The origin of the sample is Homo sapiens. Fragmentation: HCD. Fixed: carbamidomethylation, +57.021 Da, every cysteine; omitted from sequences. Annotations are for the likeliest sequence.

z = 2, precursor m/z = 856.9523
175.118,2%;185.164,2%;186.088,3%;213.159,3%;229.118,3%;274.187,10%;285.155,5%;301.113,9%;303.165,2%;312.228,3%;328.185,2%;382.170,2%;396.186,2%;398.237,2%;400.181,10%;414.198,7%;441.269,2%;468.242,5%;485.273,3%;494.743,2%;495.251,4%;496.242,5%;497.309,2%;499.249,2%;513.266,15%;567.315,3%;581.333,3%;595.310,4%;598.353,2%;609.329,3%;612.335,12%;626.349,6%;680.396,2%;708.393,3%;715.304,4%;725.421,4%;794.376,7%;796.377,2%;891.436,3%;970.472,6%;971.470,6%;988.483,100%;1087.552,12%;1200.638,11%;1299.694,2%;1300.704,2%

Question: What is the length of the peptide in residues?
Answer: Peptide length = 16 residues.

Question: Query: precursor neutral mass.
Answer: Taking the proton mass 1.00728 off the m/z and then multiplying by 2 gives 1711.890 Da.

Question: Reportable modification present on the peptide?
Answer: None.

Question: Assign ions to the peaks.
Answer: y1 175.118, y2 274.187, y7 794.376, y8 891.436, y9 988.483, y9++ 494.743, y10 1087.552, y11 1200.638, y12 1299.694, b2 229.118, b4 414.198, b5 513.266, b6 626.349, b7 725.421, y9-H2O 970.472, b4-H2O 396.186, b5-H2O 495.251, b5-NH3 496.242, b6-NH3 609.329, b7-NH3 708.393, a5 485.273, a6 598.353, VL-CO internal 185.164, GQ internal 186.088, VL internal 213.159, GQV internal 285.155, DGQ internal 301.113, VLV internal 312.228, GQVL internal 398.237, DGQV internal 400.181, y9-H2O isotope 971.470, y12 isotope 1300.704

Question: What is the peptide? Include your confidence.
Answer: IDGQVLVPPGYGQDVR (very strong)

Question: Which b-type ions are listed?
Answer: b2, b4, b5, b6 and b7.